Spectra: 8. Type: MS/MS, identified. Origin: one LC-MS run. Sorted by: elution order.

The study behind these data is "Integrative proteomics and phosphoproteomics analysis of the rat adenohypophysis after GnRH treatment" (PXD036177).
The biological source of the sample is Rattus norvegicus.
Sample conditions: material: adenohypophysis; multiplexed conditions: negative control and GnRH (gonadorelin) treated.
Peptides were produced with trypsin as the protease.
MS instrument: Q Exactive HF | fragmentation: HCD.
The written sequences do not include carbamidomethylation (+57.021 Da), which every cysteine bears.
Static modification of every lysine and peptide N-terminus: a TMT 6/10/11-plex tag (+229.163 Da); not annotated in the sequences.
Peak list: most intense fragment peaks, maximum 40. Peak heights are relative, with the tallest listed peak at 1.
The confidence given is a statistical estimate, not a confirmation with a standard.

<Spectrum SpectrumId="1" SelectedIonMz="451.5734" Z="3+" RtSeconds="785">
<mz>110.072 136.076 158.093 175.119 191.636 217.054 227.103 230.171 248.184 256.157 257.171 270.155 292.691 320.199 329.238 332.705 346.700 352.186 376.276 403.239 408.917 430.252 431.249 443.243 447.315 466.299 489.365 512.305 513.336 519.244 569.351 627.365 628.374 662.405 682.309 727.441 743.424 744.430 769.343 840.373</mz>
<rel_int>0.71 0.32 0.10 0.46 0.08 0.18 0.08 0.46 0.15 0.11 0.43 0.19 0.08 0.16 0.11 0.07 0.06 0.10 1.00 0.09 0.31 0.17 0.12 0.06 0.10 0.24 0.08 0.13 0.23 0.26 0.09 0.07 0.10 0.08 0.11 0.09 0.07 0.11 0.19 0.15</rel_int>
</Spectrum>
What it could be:
1. CEYSAHK (very high)
Formula: C53[13C]8H95N13[15N]2O17S | Backbone bonds with an ion: 5 of 6 | Organism: Rattus norvegicus | Precursor neutral mass: 1351.698 Da
Peak identities:
ion	m/z
y1	376.276
y2	513.336
y2 2+	257.171
y3 2+	292.691
b2	519.244
b3	682.309
b4	769.343
b5	840.373
imm H	110.072
imm Y	136.076
whole tag	230.171

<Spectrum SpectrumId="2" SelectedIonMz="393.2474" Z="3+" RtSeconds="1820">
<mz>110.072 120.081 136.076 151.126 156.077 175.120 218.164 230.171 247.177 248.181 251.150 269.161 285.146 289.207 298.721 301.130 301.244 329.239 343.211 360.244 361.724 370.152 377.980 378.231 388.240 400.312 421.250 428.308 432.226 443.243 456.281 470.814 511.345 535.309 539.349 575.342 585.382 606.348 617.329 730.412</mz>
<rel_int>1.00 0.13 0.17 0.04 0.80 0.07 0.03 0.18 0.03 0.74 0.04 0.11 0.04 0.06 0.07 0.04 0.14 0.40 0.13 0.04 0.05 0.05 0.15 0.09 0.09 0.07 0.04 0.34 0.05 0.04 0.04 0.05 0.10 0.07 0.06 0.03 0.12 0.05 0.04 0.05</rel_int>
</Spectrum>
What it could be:
1. ILEHLPAR (high)
Formula: C51[13C]4H93N14[15N]O13 | Backbone bonds with an ion: 4 of 7 | Precursor neutral mass: 1176.720 Da
Peak identities:
ion	m/z
y1	175.120
y3	343.211
b3	585.382
b4 2+	361.724
imm H	110.072
whole tag	230.171

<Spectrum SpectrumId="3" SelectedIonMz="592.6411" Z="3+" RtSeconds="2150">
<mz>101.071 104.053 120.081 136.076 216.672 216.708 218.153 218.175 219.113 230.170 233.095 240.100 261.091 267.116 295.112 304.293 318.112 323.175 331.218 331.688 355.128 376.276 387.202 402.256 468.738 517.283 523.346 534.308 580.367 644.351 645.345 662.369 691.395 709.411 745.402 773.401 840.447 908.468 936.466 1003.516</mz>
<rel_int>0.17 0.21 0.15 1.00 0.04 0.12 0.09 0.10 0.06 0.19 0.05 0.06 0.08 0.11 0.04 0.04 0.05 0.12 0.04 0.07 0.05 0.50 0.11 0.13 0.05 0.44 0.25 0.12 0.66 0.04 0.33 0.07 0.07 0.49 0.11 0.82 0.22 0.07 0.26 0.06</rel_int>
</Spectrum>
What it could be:
1. TADQQYMEGFK (very high)
Formula: C73[13C]8H124N16[15N]2O24S | Backbone bonds with an ion: 10 of 10 | Organism: Rattus norvegicus | Precursor neutral mass: 1774.901 Da
Peak identities:
ion	m/z
y1	376.276
y2	523.346
y3	580.367
y4	709.411
y5	840.447
y6	1003.516
b1	331.218
b2	402.256
b3	517.283
b4	645.345
b5	773.401
b6	936.466
y4-H2O	691.395
a5	745.402
a6	908.468
int(ME-CO)	233.095
int(ME)	261.091
int(YM-CO)	267.116
int(YM)	295.112
int(MEG)	318.112
imm Q	101.071
imm M	104.053
imm F	120.081
imm Y	136.076
whole tag	230.170

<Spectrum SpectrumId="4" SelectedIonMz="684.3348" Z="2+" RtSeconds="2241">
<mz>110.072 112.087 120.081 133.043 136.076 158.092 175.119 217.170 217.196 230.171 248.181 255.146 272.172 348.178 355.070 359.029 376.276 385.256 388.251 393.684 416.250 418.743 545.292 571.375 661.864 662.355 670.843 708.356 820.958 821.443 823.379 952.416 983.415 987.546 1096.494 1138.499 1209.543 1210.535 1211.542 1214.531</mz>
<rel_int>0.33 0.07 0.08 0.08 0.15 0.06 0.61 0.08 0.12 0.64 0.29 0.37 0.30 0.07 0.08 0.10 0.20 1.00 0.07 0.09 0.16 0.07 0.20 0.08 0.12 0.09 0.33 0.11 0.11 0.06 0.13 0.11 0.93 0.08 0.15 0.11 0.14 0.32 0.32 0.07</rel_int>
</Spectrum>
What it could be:
1. WEYCDIPR (very high)
Formula: C59[13C]4H91N14[15N]O17S | Backbone bonds with an ion: 6 of 7 | Organism: Rattus norvegicus | Precursor neutral mass: 1366.655 Da
Peak identities:
ion	m/z
y1	175.119
y2	272.172
y3	385.256
y6	823.379
y7	952.416
b1	416.250
b2	545.292
b3	708.356
b5	983.415
b6	1096.494
y1-NH3	158.092
y2-NH3	255.146
a1	388.251
imm R-NH3	112.087
imm C(cam)	133.043
imm Y	136.076
whole tag	230.171

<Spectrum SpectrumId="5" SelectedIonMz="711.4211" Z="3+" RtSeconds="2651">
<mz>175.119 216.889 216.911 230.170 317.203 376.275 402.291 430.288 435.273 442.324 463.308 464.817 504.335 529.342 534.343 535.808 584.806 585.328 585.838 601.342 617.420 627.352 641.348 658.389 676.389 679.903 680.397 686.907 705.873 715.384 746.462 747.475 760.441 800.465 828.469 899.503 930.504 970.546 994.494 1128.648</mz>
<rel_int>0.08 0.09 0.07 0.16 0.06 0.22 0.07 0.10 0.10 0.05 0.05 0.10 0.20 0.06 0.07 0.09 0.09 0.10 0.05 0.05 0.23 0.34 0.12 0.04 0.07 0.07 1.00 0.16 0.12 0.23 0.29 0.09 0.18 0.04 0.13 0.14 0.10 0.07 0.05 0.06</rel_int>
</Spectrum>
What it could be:
1. KLLDELSDPEASK (very high)
Formula: C86[13C]12H165N18[15N]3O30 | Backbone bonds with an ion: 6 of 12 | Precursor neutral mass: 2131.241 Da
Peak identities:
ion	m/z
y1	376.275
y2	463.308
y3	534.343
y5	760.441
b4 2+	464.817
b5 2+	529.342
b8 2+	686.907
whole tag	230.170

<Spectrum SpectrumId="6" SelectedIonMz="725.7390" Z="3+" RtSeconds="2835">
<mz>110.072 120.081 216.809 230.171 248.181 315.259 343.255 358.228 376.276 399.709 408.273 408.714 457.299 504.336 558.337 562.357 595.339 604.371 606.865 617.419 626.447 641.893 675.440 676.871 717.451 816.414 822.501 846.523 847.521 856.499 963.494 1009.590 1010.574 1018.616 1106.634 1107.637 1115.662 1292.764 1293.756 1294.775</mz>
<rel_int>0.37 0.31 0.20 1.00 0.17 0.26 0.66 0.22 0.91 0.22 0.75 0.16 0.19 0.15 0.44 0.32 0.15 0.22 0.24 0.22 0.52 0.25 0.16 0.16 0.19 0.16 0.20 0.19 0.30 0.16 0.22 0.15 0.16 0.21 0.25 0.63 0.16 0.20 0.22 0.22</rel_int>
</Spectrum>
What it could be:
1. AHYQSFPPPVADFIK (high)
Formula: C99[13C]8H157N21[15N]2O25 | Backbone bonds with an ion: 6 of 14 | Organism: Rattus norvegicus | Precursor neutral mass: 2174.195 Da
Peak identities:
ion	m/z
y1	376.276
y5	822.501
y7	1018.616
y8	1115.662
y8 2+	558.337
y9 2+	606.865
b5	816.414
b5 2+	408.714
b6	963.494
b5-H2O 2+	399.709
imm H	110.072
imm F	120.081
whole tag	230.171

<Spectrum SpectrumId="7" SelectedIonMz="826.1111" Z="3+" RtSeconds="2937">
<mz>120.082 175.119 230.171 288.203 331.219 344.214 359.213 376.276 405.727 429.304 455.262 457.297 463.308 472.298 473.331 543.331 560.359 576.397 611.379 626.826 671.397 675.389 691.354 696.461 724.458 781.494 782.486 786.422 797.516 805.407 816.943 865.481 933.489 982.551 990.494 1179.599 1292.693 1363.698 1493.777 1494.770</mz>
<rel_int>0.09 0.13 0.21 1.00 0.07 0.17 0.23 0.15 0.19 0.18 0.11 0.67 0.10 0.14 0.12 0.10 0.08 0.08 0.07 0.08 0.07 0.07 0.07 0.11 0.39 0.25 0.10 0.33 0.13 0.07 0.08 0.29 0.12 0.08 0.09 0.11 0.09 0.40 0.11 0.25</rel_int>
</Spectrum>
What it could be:
1. AFGAPHVVEDEIDQYLSK (very high)
Formula: C107[13C]8H176N24[15N]2O34 | Backbone bonds with an ion: 9 of 17 | Organism: Rattus norvegicus | Precursor neutral mass: 2475.311 Da
Peak identities:
ion	m/z
y1	376.276
y2	463.308
y3	576.397
y6	982.551
b6 2+	405.727
b7 2+	455.262
b10 2+	626.826
b11 2+	691.354
b12	1494.770
b13 2+	805.407
b11-H2O	1363.698
imm F	120.082
whole tag	230.171

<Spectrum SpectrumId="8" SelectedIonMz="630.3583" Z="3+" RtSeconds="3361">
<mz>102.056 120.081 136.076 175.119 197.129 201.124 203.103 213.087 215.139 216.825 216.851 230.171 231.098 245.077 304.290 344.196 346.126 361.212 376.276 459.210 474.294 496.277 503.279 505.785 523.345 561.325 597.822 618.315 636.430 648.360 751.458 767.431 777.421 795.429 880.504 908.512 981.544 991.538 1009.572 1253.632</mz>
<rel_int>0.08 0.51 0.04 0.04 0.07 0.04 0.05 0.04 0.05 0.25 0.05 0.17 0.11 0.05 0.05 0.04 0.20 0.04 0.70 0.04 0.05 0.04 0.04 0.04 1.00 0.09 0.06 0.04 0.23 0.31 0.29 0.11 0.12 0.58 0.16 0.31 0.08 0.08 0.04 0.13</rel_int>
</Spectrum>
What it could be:
1. MLSSFLTEDLFK (very high)
Formula: C82[13C]8H143N15[15N]2O24S | Backbone bonds with an ion: 11 of 11 | Organism: Rattus norvegicus | Precursor neutral mass: 1888.053 Da
Peak identities:
ion	m/z
y1	376.276
y2	523.345
y3	636.430
y4	751.458
y5	880.504
y6	981.544
b1	361.212
b2	474.294
b3	561.325
b4	648.360
b5	795.429
b6	908.512
b9	1253.632
b5-H2O	777.421
a5	767.431
int(LT-H2O)	197.129
int(LS)	201.124
int(TE-CO)	203.103
int(TE-H2O)	213.087
int(LT)	215.139
int(TE)	231.098
int(ED)	245.077
int(TED)	346.126
int(LTED)	459.210
imm E	102.056
imm F	120.081
whole tag	230.171